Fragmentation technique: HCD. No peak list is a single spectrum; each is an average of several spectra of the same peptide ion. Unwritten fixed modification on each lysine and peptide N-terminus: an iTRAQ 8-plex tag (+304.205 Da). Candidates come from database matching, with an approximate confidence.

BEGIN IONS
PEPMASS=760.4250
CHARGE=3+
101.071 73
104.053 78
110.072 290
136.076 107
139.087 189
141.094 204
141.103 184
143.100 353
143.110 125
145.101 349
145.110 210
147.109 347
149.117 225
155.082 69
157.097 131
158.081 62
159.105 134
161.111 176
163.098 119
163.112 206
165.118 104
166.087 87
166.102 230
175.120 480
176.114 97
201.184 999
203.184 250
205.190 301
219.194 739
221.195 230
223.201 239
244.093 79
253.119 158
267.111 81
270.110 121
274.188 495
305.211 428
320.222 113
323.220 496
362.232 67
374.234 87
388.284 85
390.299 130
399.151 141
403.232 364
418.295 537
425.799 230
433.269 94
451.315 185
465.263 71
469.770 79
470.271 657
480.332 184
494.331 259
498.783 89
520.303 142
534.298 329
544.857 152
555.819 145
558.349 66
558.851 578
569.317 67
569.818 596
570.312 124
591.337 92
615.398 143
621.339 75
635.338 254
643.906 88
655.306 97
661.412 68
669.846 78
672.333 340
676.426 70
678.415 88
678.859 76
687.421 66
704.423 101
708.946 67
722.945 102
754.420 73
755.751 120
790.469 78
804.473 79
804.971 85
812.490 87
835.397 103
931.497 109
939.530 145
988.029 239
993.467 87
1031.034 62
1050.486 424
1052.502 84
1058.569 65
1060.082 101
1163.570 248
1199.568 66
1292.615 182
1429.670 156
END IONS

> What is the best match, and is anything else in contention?
IKHEIGSAYPGDEVR [near certain, 99%]

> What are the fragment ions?
y1	175.120
y2	274.188
y3	403.232
y6	672.333
y7	835.397
y9	993.467
y10	1050.486
y11	1163.570
y12	1292.615
y13	1429.670
y14++	931.497
b1	418.295
b2++	425.799
b3++	494.331
b4++	558.851
b5++	615.398
b6++	643.906
b7++	687.421
b8++	722.945
b9++	804.473
y6-NH3	655.306
b7-H2O++	678.415
a1	390.299
precursor-H2O+++	754.420
internal PGD	270.110
internal PGDE	399.151
internal KHEI	812.490
immonium H	110.072
immonium Y	136.076
whole tag	305.211
b9++ isotope	804.971

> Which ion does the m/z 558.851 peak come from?
The m/z 558.851 peak is b4++, meaning the first 4 residues (IKHE), charge 2+.

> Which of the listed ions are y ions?
y1, y2, y3, y6, y7, y9, y10, y11, y12, y13 and y14.

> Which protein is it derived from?
Cell shape-determining protein MreB (mreB, P0A9X4), residues 218 to 232.

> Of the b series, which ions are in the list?
b1, b2, b3, b4, b5, b6, b7, b8 and b9.